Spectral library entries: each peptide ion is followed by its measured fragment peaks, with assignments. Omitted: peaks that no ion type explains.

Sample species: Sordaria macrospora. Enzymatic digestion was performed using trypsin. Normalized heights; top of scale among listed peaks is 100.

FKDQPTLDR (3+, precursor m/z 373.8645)
```
84.045: 8 immonium Q-NH3
84.081: 22 immonium K-NH3
86.097: 12 immonium L/I
88.039: 3 immonium D
120.081: 100 immonium F
158.092: 4 y1-NH3
171.112: 6 internal PT-CO
175.119: 51 y1
181.097: 3 internal PT-H2O
199.107: 2 internal PT
226.118: 3 internal QP
244.093: 7 internal DQ
244.128: 6 y4-NH3++
273.119: 10 y2-NH3
276.170: 8 b2
290.145: 26 y2
301.168: 5 y5++
367.860: 5 precursor-H2O+++
372.187: 6 internal KDQ
386.204: 3 y3-NH3
391.197: 6 b3
403.230: 73 y3
469.237: 4 internal KDQP
477.749: 8 y8-H2O++
486.267: 5 y4-H2O
501.241: 2 b4-H2O
502.228: 7 b4-NH3
504.277: 37 y4
519.256: 9 b4
583.319: 35 y5-H2O
601.327: 13 y5
711.372: 4 y6-H2O
826.402: 3 y7-H2O
827.389: 2 y7-NH3
844.412: 2 y7
```
Confidence: very high, 98%

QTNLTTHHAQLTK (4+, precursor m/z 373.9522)
```
110.069: 49 immonium H
129.102: 52 y1-H2O
130.086: 37 y1-NH3
147.112: 38 y1
200.104: 5 internal AQ
200.139: 21 internal NL-CO
209.103: 5 internal HA
212.103: 12 b2-H2O
213.088: 23 b2-NH3
228.134: 6 internal NL
230.113: 17 b2
230.150: 6 y2-H2O
239.113: 41 internal TH
248.160: 44 y2
275.126: 6 internal HH
326.146: 58 b3-H2O
327.130: 25 b3-NH3
337.162: 9 internal HAQ
340.161: 5 internal TTH
344.159: 13 b3
349.203: 5 y6++
358.161: 5 internal THH-H2O
361.245: 25 y3
376.172: 8 internal THH
417.731: 32 y7++
439.229: 26 b4-H2O
440.219: 7 b4-NH3
450.245: 14 internal HAQL
468.258: 29 y8++
472.276: 13 y4-NH3
489.303: 7 y4
518.779: 19 y9++
560.342: 43 y5
679.391: 7 y6-H2O
697.399: 100 y6
834.454: 15 y7
```
Confidence: very high, 99%

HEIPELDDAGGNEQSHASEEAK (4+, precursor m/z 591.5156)
```
187.071: 4 internal DA
200.139: 3 y2-H2O
203.066: 3 internal DD-CO
218.150: 24 y2
227.101: 6 internal PE
229.093: 3 internal GGN
229.118: 10 internal LD
231.060: 10 internal DD
244.093: 3 internal NE
249.098: 3 b2-H2O
267.109: 27 b2
301.115: 2 internal GNE
329.182: 5 y3-H2O
340.186: 3 internal EIP
344.143: 10 internal LDD
347.192: 4 y3
358.136: 4 internal GGNE
362.182: 38 b3-H2O
380.193: 71 b3
455.211: 8 internal PELD
477.242: 6 b4
549.247: 4 y10-H2O++
563.266: 14 y5
570.241: 9 internal PELDD
578.292: 3 a5
588.274: 2 b5-H2O
606.288: 100 b5
634.304: 16 y6
663.779: 2 y13-NH3++
701.358: 2 b6-H2O
719.376: 15 b6
771.365: 12 y7
814.332: 2 y16-NH3++
834.398: 7 b7
858.393: 27 y8
949.424: 23 b8
968.436: 2 y9-H2O
969.421: 5 y9-NH3
986.452: 11 y9
1115.488: 6 y10
1229.544: 4 y11
1286.556: 8 y12
1343.578: 45 y13
1414.616: 9 y14
1529.638: 10 y15
1644.666: 6 y16
```
Confidence: very high, 99%

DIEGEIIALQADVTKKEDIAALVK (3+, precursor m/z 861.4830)
```
185.129: 5 internal IA
187.071: 4 internal EG
201.123: 98 a2
229.118: 34 b2
242.149: 3 internal LQ
246.181: 5 y2
298.104: 9 internal EGE-H2O
298.212: 4 internal IIA
300.155: 8 internal IEG
313.186: 4 internal ALQ
316.113: 14 internal EGE
358.161: 14 b3
359.265: 4 y3
371.192: 3 internal DIAA
415.182: 9 b4
429.199: 6 internal IEGE
430.302: 3 y4
501.338: 4 y5
516.227: 5 a5
526.214: 5 b5-H2O
544.224: 23 b5
614.422: 8 y6
629.312: 3 a6
657.306: 10 b6
858.482: 4 y8
986.587: 6 y9
1113.149: 9 y21++
1114.671: 6 y10
1215.727: 10 y11
1314.779: 6 y12
1429.829: 7 y13
1500.840: 14 y14
1611.874: 6 y15-NH3
1628.904: 16 y15
1742.004: 33 y16
1813.039: 65 y17
1926.121: 100 y18
2039.209: 60 y19
2336.298: 12 y22-H2O
```
Confidence: very high, 99%

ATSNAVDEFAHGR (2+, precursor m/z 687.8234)
```
145.097: 10 a2
155.082: 5 b2-H2O
158.092: 1 y1-NH3
171.113: 2 internal AV
173.092: 16 b2
175.119: 4 y1
186.087: 3 internal NA
202.082: 10 internal SN
232.140: 16 y2
242.114: 6 b3-H2O
273.119: 14 internal SNA
285.156: 2 internal NAV
303.129: 2 internal TSN
357.140: 4 b4-NH3
369.200: 14 y3
374.165: 7 b4
400.183: 5 internal NAVD
417.210: 2 a5
427.192: 5 b5-H2O
428.171: 7 b5-NH3
440.236: 15 y4
445.204: 14 b5
501.245: 2 y9++
526.261: 2 b6-H2O
527.248: 2 b6-NH3
587.303: 18 y5
601.783: 4 y11++
679.316: 1 precursor-NH3++
698.334: 2 y6-H2O
716.344: 36 y6
813.358: 4 y7-H2O
814.343: 2 y7-NH3
831.371: 100 y7
930.442: 65 y8
1001.477: 31 y9
1115.513: 16 y10
1185.521: 5 y11-NH3
1202.542: 18 y11
```
Confidence: very high, 99%